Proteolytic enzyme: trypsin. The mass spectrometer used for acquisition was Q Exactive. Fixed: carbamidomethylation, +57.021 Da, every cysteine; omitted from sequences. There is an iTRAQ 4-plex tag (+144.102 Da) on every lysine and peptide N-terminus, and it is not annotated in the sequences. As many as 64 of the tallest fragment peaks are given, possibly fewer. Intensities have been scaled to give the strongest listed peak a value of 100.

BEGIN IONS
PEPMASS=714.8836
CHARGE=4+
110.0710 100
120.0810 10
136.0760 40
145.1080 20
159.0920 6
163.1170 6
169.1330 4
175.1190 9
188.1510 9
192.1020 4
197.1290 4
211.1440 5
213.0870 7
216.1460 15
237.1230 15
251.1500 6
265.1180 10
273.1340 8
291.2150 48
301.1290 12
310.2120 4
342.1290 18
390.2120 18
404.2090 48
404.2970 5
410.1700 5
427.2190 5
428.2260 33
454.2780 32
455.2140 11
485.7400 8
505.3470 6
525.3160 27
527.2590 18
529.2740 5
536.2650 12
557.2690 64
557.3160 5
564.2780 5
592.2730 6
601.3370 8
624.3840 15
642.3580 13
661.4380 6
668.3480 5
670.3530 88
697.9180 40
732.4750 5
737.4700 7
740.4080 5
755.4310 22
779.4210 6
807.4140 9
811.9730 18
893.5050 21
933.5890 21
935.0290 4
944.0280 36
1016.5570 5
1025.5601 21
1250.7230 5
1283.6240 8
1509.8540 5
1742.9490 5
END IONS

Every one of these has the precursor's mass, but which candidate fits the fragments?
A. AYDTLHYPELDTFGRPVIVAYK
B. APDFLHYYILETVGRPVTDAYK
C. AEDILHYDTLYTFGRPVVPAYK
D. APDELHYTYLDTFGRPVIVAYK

Select D (APDELHYTYLDTFGRPVIVAYK). Matched b and y ions by option: 11 for A, 8 for B, 4 for C and 21 for D.

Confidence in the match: 99%
Peak identities: 110.0710 immonium H | 670.3530 b5 | 557.2690 b4 | 291.2150 y1 | 404.2090 b6++ | 697.9180 y11++ | 136.0760 immonium Y | 944.0280 y15++ | 428.2260 b3 | 454.2780 y2 | 525.3160 y3 | 755.4310 y12++ | 933.5890 y7 | 893.5050 y14++ | 1025.5601 y16++ | 145.1080 cleaved tag | 342.1290 int(PDE) | 811.9730 y13++ | 527.2590 b8-H2O++ | 624.3840 y4 | 237.1230 int(YT-CO) | 216.1460 b1 | 642.3580 a5 | 301.1290 int(HY) | 536.2650 b8++ | 455.2140 int(PDEL) | 120.0810 immonium F | 265.1180 int(YT) | 188.1510 a1 | 807.4140 b6 | 273.1340 int(HY-CO) | 485.7400 b7++ | 737.4700 y5 | 213.0870 int(PD) | 779.4210 a6 | 592.2730 int(PDELH) | 251.1500 int(LH) | 1509.8540 y12 | 1016.5570 y16-H2O++ | 529.2740 a4 | 197.1290 int(PV) | 169.1330 int(PV-CO) | 310.2120 int(PVI) | 935.0290 y15-H2O++